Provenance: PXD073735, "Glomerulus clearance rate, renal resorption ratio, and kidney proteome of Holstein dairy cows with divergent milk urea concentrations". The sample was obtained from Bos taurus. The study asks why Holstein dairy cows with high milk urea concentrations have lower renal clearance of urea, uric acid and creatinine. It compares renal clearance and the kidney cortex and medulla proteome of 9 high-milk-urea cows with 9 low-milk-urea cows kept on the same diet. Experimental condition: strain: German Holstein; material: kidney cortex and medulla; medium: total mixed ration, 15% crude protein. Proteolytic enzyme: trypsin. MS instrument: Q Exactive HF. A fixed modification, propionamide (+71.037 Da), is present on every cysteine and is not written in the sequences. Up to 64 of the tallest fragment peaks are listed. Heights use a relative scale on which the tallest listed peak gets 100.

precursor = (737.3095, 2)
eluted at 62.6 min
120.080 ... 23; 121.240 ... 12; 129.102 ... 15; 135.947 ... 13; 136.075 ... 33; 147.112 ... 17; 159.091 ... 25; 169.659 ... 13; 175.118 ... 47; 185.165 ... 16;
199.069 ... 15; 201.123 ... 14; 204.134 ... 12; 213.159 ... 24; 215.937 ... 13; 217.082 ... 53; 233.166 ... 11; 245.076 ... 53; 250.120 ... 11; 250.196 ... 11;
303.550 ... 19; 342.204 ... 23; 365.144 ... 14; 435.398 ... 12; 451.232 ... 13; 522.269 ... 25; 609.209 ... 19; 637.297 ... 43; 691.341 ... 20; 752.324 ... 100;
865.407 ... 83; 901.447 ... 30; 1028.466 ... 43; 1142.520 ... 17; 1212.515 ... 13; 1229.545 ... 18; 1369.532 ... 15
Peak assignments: imm. Y 136.075, y1+ 175.118, a2+ 217.082, b2+ 245.076, int SNY 365.144, y3+ 451.232, y4+ 522.269, b5+ 609.209, y5+ 637.297, y6+ 752.324, y7+ 865.407, y8+ 1028.466, y9+ 1142.520, y10-NH3+ 1212.515, y10+ 1229.545
Proposed peptide: DESNYLDDALM(diox)R (prob. 85%)
Elemental formula: C59H92N16O26S
Calculated monoisotopic mass: 1472.6089 Da
Matched intensity: 61%
Bond coverage: 9 of 11
Protein's organism: Bos taurus
Measured neutral mass: 1472.604 Da
Stretches of unproven order: D1-E2, L10-M11